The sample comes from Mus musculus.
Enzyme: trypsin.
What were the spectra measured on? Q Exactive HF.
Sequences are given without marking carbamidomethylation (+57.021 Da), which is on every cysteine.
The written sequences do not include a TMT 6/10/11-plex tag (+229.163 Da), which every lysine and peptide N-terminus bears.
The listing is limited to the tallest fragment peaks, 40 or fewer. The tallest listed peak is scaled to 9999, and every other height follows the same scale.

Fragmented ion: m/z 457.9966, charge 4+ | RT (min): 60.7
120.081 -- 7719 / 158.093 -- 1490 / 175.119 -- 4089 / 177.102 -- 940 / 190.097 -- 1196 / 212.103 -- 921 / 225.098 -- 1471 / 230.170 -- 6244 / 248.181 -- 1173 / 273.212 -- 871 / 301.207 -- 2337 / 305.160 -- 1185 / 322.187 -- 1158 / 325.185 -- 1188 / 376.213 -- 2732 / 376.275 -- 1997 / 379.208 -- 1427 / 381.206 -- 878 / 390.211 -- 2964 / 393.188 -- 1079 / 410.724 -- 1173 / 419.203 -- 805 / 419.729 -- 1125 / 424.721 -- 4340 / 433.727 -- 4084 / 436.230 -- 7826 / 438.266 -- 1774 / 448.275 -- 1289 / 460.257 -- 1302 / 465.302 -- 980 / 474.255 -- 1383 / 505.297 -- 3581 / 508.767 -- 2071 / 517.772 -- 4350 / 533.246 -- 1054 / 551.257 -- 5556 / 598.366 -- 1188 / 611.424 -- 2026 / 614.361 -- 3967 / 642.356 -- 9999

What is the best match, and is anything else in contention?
{"AFGHHSVSLLDGGFR": "firm, 99%"}

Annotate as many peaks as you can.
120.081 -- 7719 F immonium / 158.093 -- 1490 y1-NH3 / 175.119 -- 4089 y1 / 177.102 -- 940 unknown / 190.097 -- 1196 unknown / 212.103 -- 921 unknown / 225.098 -- 1471 internal HS / 230.170 -- 6244 tag ion / 248.181 -- 1173 unknown / 273.212 -- 871 a1 / 301.207 -- 2337 b1 / 305.160 -- 1185 y2-NH3 / 322.187 -- 1158 y2 / 325.185 -- 1188 unknown / 376.213 -- 2732 unknown / 376.275 -- 1997 unknown / 379.208 -- 1427 y3 / 381.206 -- 878 b5-H2O(2+) / 390.211 -- 2964 b5(2+) / 393.188 -- 1079 unknown / 410.724 -- 1173 unknown / 419.203 -- 805 y4-NH3 / 419.729 -- 1125 unknown / 424.721 -- 4340 b6-H2O(2+) / 433.727 -- 4084 b6(2+) / 436.230 -- 7826 y4 / 438.266 -- 1774 unknown / 448.275 -- 1289 b2 / 460.257 -- 1302 unknown / 465.302 -- 980 unknown / 474.255 -- 1383 b7-H2O(2+) / 505.297 -- 3581 b3 / 508.767 -- 2071 unknown / 517.772 -- 4350 b8-H2O(2+) / 533.246 -- 1054 y5-H2O / 551.257 -- 5556 y5 / 598.366 -- 1188 unknown / 611.424 -- 2026 unknown / 614.361 -- 3967 a4 / 642.356 -- 9999 b4

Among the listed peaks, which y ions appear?
y1, y2, y3, y4 and y5.

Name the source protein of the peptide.
3-mercaptopyruvate sulfurtransferase (Mpst, Q99J99), residues 119 to 133.

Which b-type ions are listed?
b1, b2, b3, b4, b5 and b6.